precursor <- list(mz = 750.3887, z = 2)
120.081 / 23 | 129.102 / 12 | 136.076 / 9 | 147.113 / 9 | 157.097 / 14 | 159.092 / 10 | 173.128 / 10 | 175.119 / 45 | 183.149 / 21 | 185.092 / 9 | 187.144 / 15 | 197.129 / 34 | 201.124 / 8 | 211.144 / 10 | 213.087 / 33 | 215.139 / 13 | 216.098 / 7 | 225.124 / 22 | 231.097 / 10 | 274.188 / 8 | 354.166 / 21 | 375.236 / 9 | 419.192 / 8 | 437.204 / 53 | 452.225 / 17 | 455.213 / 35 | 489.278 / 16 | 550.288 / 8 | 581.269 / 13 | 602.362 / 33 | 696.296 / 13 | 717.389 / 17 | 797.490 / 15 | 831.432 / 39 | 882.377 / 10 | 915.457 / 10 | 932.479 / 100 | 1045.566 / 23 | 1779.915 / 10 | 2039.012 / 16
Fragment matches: 175.119 (y1+), 274.188 (y2+), 375.236 (y3+), 489.278 (y4+), 602.362 (y5+), 717.389 (y6+), 831.432 (y7+), 932.479 (y8+), 1045.566 (y9+), 225.124 (b2+), 354.166 (b3+), 455.213 (b4+), 915.457 (y8-NH3+), 437.204 (b4-H2O+), 550.288 (b5-H2O+), 197.129 (a2+), 173.128 (internal TV-CO), 187.144 (internal TL-CO), 201.124 (internal TV), 213.087 (internal ET-H2O), 215.139 (internal TL), 216.098 (internal TN), 231.097 (internal ET)
Best candidate: (-17.03)-QIETLTNDLNTVR
ID confidence: firm, 99%
Modified residues: cyclisation to pyroglutamate on the N-terminus
Elemental formula: C63H106N18O24
Monoisotopic mass: 1498.7627 Da
Error: +0.1 ppm
Explained intensity: 72%
Cleavages seen: 11 of 12
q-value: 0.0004
Precursor neutral mass: 1498.763 Da
Residues whose order the peaks leave open: Q1-I2

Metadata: Species listed for the study: Spodoptera frugiperda and Trichoplusia ni. The protein sample was treated with trypsin for digestion. Processing: isotope clusters collapsed and converted to charge 1; other peaks left as measured.